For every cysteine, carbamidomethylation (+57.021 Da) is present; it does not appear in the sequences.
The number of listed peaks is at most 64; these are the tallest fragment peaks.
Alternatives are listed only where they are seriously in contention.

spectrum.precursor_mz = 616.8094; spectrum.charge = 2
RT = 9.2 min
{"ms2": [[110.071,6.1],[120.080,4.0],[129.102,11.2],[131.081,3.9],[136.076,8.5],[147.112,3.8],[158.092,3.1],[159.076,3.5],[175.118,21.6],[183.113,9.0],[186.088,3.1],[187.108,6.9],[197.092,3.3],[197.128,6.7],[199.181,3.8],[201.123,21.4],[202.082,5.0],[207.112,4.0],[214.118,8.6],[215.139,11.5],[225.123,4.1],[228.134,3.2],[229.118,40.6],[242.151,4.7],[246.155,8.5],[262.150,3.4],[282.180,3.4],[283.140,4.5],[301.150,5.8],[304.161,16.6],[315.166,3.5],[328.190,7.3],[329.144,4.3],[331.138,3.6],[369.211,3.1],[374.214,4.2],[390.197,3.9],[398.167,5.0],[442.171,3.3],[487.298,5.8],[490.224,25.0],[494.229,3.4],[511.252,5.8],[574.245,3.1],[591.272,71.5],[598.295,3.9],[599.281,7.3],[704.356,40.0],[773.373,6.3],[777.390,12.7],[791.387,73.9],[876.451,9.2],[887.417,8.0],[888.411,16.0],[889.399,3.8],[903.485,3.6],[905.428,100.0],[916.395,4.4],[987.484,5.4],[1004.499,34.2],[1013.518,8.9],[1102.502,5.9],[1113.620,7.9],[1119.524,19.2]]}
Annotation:
- 131.081: internal-TG-CO
- 158.092: y1-NH3
- 159.076: internal-TG
- 175.118: y1
- 197.128: internal-LT-H2O
- 201.123: a2
- 202.082: internal-NS
- 214.118: internal-VN
- 215.139: internal-LT
- 229.118: b2
- 283.140: internal-VNS-H2O
- 301.150: internal-VNS
- 304.161: y2
- 315.166: internal-NSL
- 328.190: b3
- 329.144: internal-DVN
- 490.224: y4
- 511.252: b5-H2O
- 574.245: y5-NH3
- 591.272: y5
- 704.356: y6
- 773.373: y7-H2O
- 791.387: y7
- 887.417: y8-H2O
- 888.411: y8-NH3
- 905.428: y8
- 1004.499: y9
- 1102.502: y10-NH3
- 1119.524: y10
Match: LDVNSLTGEER
Certainty: near certain, 99%
Not ruled out: none close
Mods: none
Theoretical neutral mass: 1231.6044 Da
Precursor error: -0.2 ppm
Share of listed intensity explained: 75%
Backbone bonds with an ion: 9 of 10
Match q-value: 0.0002
Order not shown by the fragments: G8-E9

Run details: For digestion, trypsin was used. Data were collected on Orbitrap Fusion Lumos.